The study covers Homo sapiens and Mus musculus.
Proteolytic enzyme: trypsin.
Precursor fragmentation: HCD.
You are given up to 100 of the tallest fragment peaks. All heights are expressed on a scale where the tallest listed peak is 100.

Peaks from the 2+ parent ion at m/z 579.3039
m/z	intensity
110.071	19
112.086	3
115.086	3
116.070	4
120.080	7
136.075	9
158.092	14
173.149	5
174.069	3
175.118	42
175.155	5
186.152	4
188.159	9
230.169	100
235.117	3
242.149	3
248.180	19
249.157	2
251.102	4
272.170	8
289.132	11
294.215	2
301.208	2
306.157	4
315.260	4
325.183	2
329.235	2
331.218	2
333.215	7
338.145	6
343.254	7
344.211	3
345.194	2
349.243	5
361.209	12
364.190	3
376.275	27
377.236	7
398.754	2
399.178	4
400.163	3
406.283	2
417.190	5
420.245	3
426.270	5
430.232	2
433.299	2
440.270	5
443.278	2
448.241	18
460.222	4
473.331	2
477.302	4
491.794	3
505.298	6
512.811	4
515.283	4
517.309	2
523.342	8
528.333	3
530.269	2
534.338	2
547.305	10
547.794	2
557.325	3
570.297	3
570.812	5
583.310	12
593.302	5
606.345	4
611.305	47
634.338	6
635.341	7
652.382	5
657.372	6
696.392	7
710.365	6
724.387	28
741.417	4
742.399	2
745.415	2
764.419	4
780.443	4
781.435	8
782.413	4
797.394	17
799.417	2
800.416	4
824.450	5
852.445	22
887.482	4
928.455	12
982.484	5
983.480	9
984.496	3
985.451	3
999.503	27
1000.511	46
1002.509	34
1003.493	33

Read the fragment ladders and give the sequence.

The precursor ion (m/z 579.3039, charge 2+) has a neutral mass of 1156.593 Da.

y-ion series, C-terminus onward, starting at 19.018 (water plus a proton):
y1 175.118: +156.100 = R
y2 306.157: +131.039 = M
y4 547.305: +241.148 = tentatively L/I + Q, order unknown
y5 710.365: +163.060 = Y
y6 797.394: +87.029 = S
Final y -> MH+: 360.21 = M with the terminal +229.16

b series read N-terminus first; origin at a proton (1.007):
b1 361.209: +360.202 = M with the terminal +229.16
b2 448.241: +87.032 = S
b3 611.305: +163.064 = Y
b4 724.387: +113.082 = L/I
b5 852.445: +128.058 = Q
b6 983.480: +131.035 = M
Taking water and the last b ion from MH+ leaves 156.11 = R

(+229.16)-MSYLQMR is the matched peptide, and its calculated mass is 1156.594 Da. These steps cannot tell L from I.

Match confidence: confident
Peaks accounted for: 230.169 [whole tag] | 611.305 [b3] | 175.118 [y1] | 724.387 [b4] | 852.445 [b5] | 448.241 [b2] | 797.394 [y6] | 158.092 [y1-NH3] | 361.209 [b1] | 583.310 [a3] | 289.132 [y2-NH3] | 547.305 [y4] | 983.480 [b6] | 136.075 [imm. Y] | 333.215 [a1] | 696.392 [a4] | 710.365 [y5] | 417.190 [y3-NH3] | 824.450 [a5] | 306.157 [y2] | 112.086 [imm. R-NH3] | 420.245 [a2] | 570.297 [precursor-H2O(2+)] | 530.269 [y4-NH3] | 430.232 [b2-H2O]